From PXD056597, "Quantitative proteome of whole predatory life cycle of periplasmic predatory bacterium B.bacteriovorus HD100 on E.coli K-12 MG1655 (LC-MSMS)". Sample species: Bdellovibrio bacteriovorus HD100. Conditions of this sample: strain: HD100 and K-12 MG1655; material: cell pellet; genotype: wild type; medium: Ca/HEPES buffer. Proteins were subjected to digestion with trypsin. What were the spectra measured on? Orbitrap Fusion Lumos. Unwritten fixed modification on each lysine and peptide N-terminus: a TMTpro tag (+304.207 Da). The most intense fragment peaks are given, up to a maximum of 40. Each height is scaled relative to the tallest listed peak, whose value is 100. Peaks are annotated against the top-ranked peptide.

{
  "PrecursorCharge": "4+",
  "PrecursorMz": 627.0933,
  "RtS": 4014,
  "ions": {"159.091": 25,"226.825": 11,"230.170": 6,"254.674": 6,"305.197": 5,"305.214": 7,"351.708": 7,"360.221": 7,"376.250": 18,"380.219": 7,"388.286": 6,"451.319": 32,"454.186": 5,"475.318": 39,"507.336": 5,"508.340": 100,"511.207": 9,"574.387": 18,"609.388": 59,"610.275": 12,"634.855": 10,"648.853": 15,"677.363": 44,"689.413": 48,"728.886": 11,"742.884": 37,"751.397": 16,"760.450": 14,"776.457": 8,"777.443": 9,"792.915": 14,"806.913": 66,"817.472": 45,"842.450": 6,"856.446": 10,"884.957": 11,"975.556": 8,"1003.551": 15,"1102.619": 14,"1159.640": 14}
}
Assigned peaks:
ion	m/z
imm. W	159.09
y2²⁺	254.67
y3²⁺	305.20
cleaved tag	305.21
y4-H2O²⁺	360.22
b1	376.25
y1	451.32
int. HGMQ	454.19
b2	475.32
y2	508.34
b3	574.39
y3	609.39
b10²⁺	648.85
b11²⁺	677.36
b4	689.41
b12²⁺	742.88
b5	760.45
y5-H2O	776.46
y5-NH3	777.44
b13²⁺	806.91
b6	817.47
b14²⁺	856.45
b15²⁺	884.96
a7	975.56
b7	1003.55
b8	1102.62
b9	1159.64
Proposed peptide: AVVDAGWVGHGMQVGQTGK
Confidence: 99%
Modified residues: only the fixed ones; Elemental formula: C98[13C]14H179N27[15N]4O31S; Monoisotopic mass: 2504.3455 Da; Intensity explained: 85%; Backbone bonds with an ion: 18 of 18; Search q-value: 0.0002; Taxon: Bdellovibrio bacteriovorus; Neutral mass: 2504.344 Da